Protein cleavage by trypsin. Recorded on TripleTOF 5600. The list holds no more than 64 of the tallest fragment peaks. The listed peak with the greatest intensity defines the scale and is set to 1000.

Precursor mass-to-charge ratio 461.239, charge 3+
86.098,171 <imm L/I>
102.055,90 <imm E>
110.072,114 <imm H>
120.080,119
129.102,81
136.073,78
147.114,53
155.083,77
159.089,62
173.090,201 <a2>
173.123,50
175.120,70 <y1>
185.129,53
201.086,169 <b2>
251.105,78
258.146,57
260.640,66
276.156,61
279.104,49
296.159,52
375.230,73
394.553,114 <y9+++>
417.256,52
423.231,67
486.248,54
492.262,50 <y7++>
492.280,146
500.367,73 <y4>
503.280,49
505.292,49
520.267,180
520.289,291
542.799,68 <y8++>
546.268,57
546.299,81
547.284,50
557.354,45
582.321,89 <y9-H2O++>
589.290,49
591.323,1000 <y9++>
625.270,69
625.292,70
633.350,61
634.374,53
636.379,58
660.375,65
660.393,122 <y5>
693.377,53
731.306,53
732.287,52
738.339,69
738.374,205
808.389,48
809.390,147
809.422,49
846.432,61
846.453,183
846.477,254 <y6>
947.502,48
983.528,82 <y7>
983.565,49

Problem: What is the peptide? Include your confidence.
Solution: AEPTHWC(cam)LLVR - near certain